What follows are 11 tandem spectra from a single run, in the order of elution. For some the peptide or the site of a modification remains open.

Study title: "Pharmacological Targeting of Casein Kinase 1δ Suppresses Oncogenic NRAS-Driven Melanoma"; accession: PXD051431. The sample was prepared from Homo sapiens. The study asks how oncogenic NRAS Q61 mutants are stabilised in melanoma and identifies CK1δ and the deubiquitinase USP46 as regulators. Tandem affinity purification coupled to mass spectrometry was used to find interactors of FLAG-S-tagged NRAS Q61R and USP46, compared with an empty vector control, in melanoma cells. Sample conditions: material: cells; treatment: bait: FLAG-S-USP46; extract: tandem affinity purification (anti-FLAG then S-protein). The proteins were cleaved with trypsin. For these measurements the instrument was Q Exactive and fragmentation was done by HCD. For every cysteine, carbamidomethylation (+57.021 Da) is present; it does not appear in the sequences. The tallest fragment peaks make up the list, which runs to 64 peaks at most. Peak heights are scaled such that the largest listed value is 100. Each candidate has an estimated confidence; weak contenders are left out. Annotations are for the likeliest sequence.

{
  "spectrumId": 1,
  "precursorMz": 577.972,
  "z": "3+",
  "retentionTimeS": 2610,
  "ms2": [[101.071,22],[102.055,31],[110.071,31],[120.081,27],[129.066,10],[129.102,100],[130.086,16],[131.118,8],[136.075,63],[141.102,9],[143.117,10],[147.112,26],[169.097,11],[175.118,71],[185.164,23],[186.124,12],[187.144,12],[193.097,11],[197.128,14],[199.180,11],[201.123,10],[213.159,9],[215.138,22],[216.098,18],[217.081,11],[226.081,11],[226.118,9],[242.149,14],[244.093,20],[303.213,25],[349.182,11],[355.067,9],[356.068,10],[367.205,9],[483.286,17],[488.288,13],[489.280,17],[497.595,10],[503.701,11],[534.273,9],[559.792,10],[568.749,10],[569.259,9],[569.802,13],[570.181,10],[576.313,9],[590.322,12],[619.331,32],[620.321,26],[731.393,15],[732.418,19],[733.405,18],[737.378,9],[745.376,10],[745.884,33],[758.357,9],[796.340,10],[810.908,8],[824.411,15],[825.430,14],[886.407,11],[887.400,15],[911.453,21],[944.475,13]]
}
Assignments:
| m/z | ion |
|---|---|
| 175.118 | y1 |
| 303.213 | y2 |
| 489.280 | y4 |
| 620.321 | y5 |
| 733.405 | y6 |
| 367.205 | y6++ |
| 745.884 | y12++ |
| 242.149 | b2 |
| 886.407 | b7 |
| 737.378 | y12-NH3++ |
| 101.071 | Imm-Q |
| 102.055 | Imm-E |
Possible peptides:
#1 IQKEEEEILMAN[Deamidated]KR	0.90
Monoisotopic mass: 1730.8873 Da | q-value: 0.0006 | Measured neutral mass: 1730.894 Da

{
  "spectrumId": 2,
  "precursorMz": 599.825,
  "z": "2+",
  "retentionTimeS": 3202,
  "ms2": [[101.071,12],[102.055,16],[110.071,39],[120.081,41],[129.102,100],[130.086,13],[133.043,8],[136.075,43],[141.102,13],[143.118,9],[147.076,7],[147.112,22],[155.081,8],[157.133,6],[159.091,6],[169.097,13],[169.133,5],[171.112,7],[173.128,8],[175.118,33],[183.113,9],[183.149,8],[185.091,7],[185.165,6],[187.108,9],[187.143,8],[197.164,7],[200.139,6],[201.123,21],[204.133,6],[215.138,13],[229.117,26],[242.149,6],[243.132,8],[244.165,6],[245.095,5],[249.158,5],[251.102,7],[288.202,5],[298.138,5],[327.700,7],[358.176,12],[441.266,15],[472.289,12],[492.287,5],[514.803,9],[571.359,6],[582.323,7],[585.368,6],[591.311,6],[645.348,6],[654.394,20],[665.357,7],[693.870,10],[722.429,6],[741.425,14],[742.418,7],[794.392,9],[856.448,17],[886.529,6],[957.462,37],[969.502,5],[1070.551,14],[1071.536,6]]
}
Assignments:
| m/z | ion |
|---|---|
| 175.118 | y1 |
| 665.357 | y5 |
| 794.392 | y6 |
| 957.462 | y7 |
| 1070.551 | y8 |
| 591.311 | parent-NH3++ |
| 102.055 | Imm-E |
| 120.081 | Imm-F |
| 136.075 | Imm-Y |
Possible peptides:
#1 KIYEFTLQ[Deamidated]R	0.95
Monoisotopic mass: 1197.6394 Da | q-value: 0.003 | Measured neutral mass: 1197.635 Da

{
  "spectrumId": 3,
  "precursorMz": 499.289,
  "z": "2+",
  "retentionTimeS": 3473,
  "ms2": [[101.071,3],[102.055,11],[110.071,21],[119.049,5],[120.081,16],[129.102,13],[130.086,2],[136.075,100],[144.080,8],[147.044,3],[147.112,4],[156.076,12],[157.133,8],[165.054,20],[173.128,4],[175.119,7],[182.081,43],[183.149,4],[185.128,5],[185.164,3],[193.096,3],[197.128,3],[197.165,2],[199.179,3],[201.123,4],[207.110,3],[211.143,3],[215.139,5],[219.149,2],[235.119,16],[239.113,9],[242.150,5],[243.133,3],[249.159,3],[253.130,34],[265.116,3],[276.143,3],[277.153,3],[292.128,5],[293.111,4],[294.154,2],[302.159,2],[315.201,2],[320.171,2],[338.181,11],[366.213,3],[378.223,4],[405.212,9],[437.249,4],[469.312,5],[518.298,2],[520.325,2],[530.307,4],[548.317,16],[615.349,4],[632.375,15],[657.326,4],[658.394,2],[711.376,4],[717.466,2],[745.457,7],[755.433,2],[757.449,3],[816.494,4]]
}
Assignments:
| m/z | ion |
|---|---|
| 182.081 | y1 |
| 657.326 | y5 |
| 469.312 | b4 |
| 632.375 | b5 |
| 745.457 | b6 |
| 816.494 | b7 |
| 211.143 | b2-NH3 |
| 615.349 | b5-NH3 |
| 717.466 | a6 |
| 405.212 | internal IQY |
| 518.298 | internal IQYL |
| 101.071 | Imm-Q |
| 136.075 | Imm-Y |
Possible peptides:
#1 KVIQYLAY	0.98
Monoisotopic mass: 996.5644 Da | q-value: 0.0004 | Measured neutral mass: 996.563 Da

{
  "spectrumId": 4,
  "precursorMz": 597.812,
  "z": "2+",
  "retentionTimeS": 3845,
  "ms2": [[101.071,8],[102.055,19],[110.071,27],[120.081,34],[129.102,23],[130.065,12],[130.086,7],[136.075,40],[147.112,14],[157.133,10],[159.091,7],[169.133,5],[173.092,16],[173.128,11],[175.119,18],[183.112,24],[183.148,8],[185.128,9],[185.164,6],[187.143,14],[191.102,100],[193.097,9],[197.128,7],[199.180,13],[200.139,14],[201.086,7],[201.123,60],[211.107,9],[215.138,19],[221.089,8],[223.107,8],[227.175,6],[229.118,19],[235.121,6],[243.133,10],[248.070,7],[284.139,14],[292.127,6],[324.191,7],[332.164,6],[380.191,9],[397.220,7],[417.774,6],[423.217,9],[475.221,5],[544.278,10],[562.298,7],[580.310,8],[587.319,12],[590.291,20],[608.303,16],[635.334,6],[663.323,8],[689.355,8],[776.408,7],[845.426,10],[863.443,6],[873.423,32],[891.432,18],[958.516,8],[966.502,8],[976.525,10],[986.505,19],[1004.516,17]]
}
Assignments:
| m/z | ion |
|---|---|
| 191.102 | y2 |
| 587.319 | y5 |
| 966.502 | y8 |
| 229.118 | b2 |
| 608.303 | b5 |
| 891.432 | b7 |
| 1004.516 | b8 |
| 173.092 | y2-H2O |
| 211.107 | b2-H2O |
| 324.191 | b3-H2O |
| 590.291 | b5-H2O |
| 873.423 | b7-H2O |
| 986.505 | b8-H2O |
| 544.278 | b9-H2O++ |
| 102.055 | a1 |
| 201.123 | a2 |
| 580.310 | a5 |
| 863.443 | a7 |
| 976.525 | a8 |
| 187.143 | internal IT-CO |
| 197.128 | internal IT-H2O |
| 215.138 | internal IT |
| 243.133 | internal LE |
| 284.139 | internal PW |
| 380.191 | internal LEH |
| 397.220 | internal PWI |
| 110.071 | Imm-H |
| 159.091 | Imm-W |
Possible peptides:
#1 EVLEHPWITA	0.70
#2 something unlisted	0.30
Measured neutral mass: 1193.609 Da

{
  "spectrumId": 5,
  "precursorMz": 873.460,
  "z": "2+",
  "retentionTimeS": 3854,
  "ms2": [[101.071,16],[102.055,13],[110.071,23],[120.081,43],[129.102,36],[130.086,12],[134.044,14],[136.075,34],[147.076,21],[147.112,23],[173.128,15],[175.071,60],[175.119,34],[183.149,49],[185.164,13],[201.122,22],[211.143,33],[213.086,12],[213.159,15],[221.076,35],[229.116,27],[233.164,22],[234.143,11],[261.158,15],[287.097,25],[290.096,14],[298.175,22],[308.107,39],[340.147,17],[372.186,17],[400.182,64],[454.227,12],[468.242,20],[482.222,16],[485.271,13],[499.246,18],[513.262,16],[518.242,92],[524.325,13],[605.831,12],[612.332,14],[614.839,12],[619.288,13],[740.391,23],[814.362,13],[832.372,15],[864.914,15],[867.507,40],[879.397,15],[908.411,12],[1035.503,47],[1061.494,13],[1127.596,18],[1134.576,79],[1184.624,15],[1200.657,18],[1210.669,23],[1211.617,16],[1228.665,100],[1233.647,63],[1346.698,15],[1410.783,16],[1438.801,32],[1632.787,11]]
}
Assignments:
| m/z | ion |
|---|---|
| 134.044 | y1 |
| 221.076 | y2 |
| 308.107 | y3 |
| 518.242 | y5 |
| 619.288 | y6 |
| 879.397 | y8 |
| 1035.503 | y9 |
| 1134.576 | y10 |
| 1233.647 | y11 |
| 229.116 | b2 |
| 400.182 | b4 |
| 513.262 | b5 |
| 612.332 | b6 |
| 867.507 | b8 |
| 1228.665 | b11 |
| 614.839 | b11++ |
| 1438.801 | b13 |
| 290.096 | y3-H2O |
| 1210.669 | b11-H2O |
| 605.831 | b11-H2O++ |
| 201.122 | a2 |
| 372.186 | a4 |
| 485.271 | a5 |
| 147.076 | internal SS-CO |
| 175.071 | internal SS |
| 183.149 | internal PI-CO |
| 185.164 | internal LV-CO |
| 211.143 | internal PI |
| 213.159 | internal LV |
| 287.097 | internal DGN |
| 298.175 | internal PIS |
| 136.075 | Imm-Y |
Possible peptides:
#1 IDGNLVVRPYTPISSD	0.99
Monoisotopic mass: 1744.8996 Da | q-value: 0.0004 | Measured neutral mass: 1744.905 Da

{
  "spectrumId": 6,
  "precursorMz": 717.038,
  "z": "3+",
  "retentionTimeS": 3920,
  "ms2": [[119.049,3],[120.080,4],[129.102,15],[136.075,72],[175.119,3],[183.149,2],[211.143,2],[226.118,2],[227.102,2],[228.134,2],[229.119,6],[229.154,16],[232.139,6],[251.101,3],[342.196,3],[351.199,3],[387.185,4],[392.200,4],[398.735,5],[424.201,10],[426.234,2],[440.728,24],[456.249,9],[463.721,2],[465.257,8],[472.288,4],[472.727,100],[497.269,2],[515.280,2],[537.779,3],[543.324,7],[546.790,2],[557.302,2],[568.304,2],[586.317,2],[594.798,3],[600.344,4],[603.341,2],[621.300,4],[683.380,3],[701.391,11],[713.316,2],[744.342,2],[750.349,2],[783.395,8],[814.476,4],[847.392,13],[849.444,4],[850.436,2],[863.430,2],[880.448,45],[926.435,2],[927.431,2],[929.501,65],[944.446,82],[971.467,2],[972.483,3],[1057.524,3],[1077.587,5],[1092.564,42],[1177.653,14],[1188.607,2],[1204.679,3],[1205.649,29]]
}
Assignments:
| m/z | ion |
|---|---|
| 229.154 | y2 |
| 586.317 | y5 |
| 1092.564 | y10 |
| 546.790 | y10++ |
| 1205.649 | y11 |
| 603.341 | y11++ |
| 944.446 | b8 |
| 472.727 | b8++ |
| 1057.524 | b9 |
| 211.143 | y2-H2O |
| 568.304 | y5-H2O |
| 537.779 | y10-H2O++ |
| 1188.607 | y11-NH3 |
| 926.435 | b8-H2O |
| 927.431 | b8-NH3 |
| 463.721 | b8-H2O++ |
| 229.119 | internal DI |
| 120.080 | Imm-F |
Possible peptides:
#1 TFEQLHSTIGHQALEDILP	0.55
#2 something unlisted	0.45
Measured neutral mass: 2148.092 Da

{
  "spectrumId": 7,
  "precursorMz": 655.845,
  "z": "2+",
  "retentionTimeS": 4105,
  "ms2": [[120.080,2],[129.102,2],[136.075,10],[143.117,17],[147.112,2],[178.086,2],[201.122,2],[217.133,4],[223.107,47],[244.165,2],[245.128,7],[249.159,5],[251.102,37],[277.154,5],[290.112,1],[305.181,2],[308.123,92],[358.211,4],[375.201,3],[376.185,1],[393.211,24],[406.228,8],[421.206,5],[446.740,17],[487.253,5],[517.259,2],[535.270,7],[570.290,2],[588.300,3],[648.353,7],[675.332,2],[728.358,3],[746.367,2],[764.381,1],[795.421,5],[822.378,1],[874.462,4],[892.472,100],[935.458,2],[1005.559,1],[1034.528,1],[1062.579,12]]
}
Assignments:
| m/z | ion |
|---|---|
| 147.112 | y1 |
| 244.165 | y2 |
| 822.378 | y7 |
| 935.458 | y8 |
| 1034.528 | y9 |
| 277.154 | b2 |
| 129.102 | y1-H2O |
| 358.211 | b3-H2O |
| 249.159 | a2 |
| 120.080 | Imm-F |
| 136.075 | Imm-Y |
Possible peptides:
#1 YLVLCEAAFPK	0.75
#2 something unlisted	0.25
Measured neutral mass: 1309.675 Da

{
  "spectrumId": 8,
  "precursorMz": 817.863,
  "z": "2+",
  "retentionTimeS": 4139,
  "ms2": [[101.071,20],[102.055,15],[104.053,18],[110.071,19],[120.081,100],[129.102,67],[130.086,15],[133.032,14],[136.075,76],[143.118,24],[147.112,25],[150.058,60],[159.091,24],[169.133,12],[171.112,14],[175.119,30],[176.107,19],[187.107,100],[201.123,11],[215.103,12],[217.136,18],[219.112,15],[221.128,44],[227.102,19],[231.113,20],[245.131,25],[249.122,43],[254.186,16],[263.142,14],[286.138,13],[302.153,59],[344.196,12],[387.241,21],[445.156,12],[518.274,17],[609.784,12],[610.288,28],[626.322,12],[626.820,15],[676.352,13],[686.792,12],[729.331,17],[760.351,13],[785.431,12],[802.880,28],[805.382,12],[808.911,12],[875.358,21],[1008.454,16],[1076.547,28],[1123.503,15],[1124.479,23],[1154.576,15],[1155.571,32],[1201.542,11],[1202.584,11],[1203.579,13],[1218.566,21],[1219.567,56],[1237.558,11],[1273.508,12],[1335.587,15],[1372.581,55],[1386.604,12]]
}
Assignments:
| m/z | ion |
|---|---|
| 150.058 | y1 |
| 263.142 | y2 |
| 760.351 | y7 |
| 1273.508 | y11 |
| 1386.604 | y12 |
| 249.122 | b2 |
| 875.358 | b7 |
| 1372.581 | b12 |
| 686.792 | b12++ |
| 245.131 | y2-H2O |
| 302.153 | y3-H2O |
| 231.113 | b2-H2O |
| 344.196 | b3-H2O |
| 221.128 | a2 |
| 286.138 | internal DGI |
| 102.055 | Imm-E |
| 104.053 | Imm-M |
| 110.071 | Imm-H |
| 120.081 | Imm-F |
Possible peptides:
#1 FTLDCTHPVEDGIM	0.80
#2 something unlisted	0.20
Measured neutral mass: 1633.711 Da

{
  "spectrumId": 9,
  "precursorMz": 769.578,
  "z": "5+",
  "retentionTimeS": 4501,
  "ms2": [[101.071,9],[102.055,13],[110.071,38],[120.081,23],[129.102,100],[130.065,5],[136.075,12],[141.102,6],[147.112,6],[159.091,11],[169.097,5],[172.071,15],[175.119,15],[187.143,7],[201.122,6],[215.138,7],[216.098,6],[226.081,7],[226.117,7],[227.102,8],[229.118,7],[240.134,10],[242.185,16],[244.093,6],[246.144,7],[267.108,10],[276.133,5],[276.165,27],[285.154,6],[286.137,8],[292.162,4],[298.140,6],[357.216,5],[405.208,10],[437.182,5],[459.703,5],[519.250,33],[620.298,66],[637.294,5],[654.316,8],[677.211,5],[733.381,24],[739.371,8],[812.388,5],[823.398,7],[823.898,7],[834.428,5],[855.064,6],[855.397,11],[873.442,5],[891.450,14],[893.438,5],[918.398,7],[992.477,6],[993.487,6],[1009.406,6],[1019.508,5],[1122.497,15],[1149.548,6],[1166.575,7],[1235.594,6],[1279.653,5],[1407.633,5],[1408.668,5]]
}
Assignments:
| m/z | ion |
|---|---|
| 175.119 | y1 |
| 276.165 | y2 |
| 405.208 | y3 |
| 519.250 | y4 |
| 620.298 | y5 |
| 733.381 | y6 |
| 834.428 | y7 |
| 891.450 | y8 |
| 1019.508 | y9 |
| 1166.575 | y10 |
| 1279.653 | y11 |
| 242.185 | b2 |
| 357.216 | b3 |
| 918.398 | b8 |
| 459.703 | b8++ |
| 855.064 | b22+++ |
| 873.442 | y8-H2O |
| 1149.548 | y10-NH3 |
| 141.102 | internal PA-CO |
| 169.097 | internal PA |
| 172.071 | internal GN |
| 187.143 | internal LT-CO |
| 215.138 | internal LT |
| 216.098 | internal TN |
| 226.081 | internal NE-H2O |
| 227.102 | internal EP |
| 244.093 | internal NE |
| 267.108 | internal HE |
| 276.133 | internal FQ |
| 298.140 | internal EPA |
| 654.316 | internal PAENNK |
| 101.071 | Imm-Q |
| 102.055 | Imm-E |
| 110.071 | Imm-H |
| 120.081 | Imm-F |
| 159.091 | Imm-W |
| 855.397 | b22+++ iso1 |
Possible peptides:
#1 LKN[Deamidated]GNM[Oxidation]NEPAENNKPELTWVHEIFQGTLTNETR as its M+2 isotope	0.80
#2 LKNGN[Deamidated]M[Oxidation]NEPAENNKPELTWVHEIFQGTLTNETR as its M+2 isotope	0.05
#3 LKNGNM[Oxidation]N[Deamidated]EPAENNKPELTWVHEIFQGTLTNETR as its M+2 isotope	0.05
Measured neutral mass: 3842.854 Da (M+2 peak)

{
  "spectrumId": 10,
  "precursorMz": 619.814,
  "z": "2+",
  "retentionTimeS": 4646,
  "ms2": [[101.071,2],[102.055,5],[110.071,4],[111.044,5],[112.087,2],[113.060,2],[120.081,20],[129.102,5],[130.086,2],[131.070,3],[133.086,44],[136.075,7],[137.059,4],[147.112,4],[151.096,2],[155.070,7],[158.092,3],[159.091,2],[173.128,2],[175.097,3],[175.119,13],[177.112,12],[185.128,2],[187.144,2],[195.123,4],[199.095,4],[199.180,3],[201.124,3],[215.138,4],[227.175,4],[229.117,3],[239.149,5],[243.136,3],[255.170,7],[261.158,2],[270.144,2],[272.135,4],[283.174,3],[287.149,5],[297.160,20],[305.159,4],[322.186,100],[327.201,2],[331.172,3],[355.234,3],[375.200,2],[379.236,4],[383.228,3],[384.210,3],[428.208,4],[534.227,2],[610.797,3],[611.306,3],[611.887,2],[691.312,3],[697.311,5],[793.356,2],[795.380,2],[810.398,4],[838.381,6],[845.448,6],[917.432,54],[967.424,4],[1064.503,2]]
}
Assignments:
| m/z | ion |
|---|---|
| 175.119 | y1 |
| 322.186 | y2 |
| 297.160 | y4++ |
| 428.208 | y6++ |
| 255.170 | b2 |
| 384.210 | b3 |
| 917.432 | b7 |
| 1064.503 | b8 |
| 158.092 | y1-NH3 |
| 305.159 | y2-NH3 |
| 691.312 | y5-NH3 |
| 838.381 | y6-NH3 |
| 967.424 | y7-NH3 |
| 227.175 | a2 |
| 272.135 | internal DR |
| 534.227 | internal FDRD |
| 102.055 | Imm-E |
| 112.087 | Imm-R-NH3 |
| 120.081 | Imm-F |
Possible peptides:
#1 [Formyl]-ILEFDRDFR	0.90
Monoisotopic mass: 1237.6091 Da | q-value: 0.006 | Measured neutral mass: 1237.613 Da

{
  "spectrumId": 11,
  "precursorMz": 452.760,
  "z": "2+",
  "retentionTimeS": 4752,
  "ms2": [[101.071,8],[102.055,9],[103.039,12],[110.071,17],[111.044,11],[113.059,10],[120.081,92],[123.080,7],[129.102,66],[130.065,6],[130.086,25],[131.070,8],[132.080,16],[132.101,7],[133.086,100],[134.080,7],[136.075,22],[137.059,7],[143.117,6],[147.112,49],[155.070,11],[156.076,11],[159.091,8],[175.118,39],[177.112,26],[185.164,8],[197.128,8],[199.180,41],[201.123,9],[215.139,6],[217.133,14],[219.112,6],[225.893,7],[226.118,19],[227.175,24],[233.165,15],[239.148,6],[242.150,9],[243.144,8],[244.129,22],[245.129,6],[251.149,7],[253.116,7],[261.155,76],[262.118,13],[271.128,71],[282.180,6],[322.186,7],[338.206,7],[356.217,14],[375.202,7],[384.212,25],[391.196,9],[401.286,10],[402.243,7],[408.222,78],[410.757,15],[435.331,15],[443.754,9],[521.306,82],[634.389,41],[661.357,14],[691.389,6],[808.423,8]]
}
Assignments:
| m/z | ion |
|---|---|
| 147.112 | y1 |
| 261.155 | y2 |
| 408.222 | y3 |
| 521.306 | y4 |
| 634.389 | y5 |
| 271.128 | b2 |
| 384.212 | b3 |
| 129.102 | y1-H2O |
| 130.086 | y1-NH3 |
| 243.144 | y2-H2O |
| 244.129 | y2-NH3 |
| 391.196 | y3-NH3 |
| 253.116 | b2-H2O |
| 356.217 | a3 |
| 443.754 | parent-H2O++ |
| 199.180 | internal LL-CO |
| 227.175 | internal LL |
| 262.118 | internal FN |
| 375.202 | internal IFN |
| 102.055 | Imm-E |
| 120.081 | Imm-F |
Possible peptides:
#1 [Formyl]-ELLIFNK	0.90
Monoisotopic mass: 903.5066 Da | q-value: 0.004 | Measured neutral mass: 903.505 Da